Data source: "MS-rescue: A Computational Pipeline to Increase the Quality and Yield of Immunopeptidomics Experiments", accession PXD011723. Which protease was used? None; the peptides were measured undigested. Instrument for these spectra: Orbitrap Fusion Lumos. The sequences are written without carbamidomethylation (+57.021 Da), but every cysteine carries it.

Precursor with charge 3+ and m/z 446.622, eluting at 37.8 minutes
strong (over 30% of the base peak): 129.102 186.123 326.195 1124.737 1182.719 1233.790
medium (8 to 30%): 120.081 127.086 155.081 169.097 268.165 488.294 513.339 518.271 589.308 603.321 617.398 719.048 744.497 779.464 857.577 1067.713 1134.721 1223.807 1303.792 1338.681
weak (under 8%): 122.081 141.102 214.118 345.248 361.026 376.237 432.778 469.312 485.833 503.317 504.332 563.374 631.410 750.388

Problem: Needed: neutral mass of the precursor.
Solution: By the relation M = (m/z − 1.00728) × 3, M is 1336.844 Da.

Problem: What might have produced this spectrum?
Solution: NVGPLILKKKEV
Assignment confidence: confident, 99%
Close rivals: -

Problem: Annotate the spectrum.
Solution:
mz,ion
1124.737,y_10
186.123,a_2
1067.713,y_9
744.497,y_6
268.165,internal GPL
1223.807,y_11
857.577,y_7
214.118,b_2
631.410,y_5
485.833,y_8^2
503.317,y_4

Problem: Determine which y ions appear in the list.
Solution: y4, y5, y6, y7, y8, y9, y10 and y11.

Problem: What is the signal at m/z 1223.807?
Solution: You are looking at y_11 at m/z 1223.807, which corresponds to the last 11 residues (VGPLILKKKEV), charge 1+.

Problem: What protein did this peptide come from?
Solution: CDGSH iron-sulfur domain-containing protein 2 (CISD2, Q8N5K1), residues 124 to 135.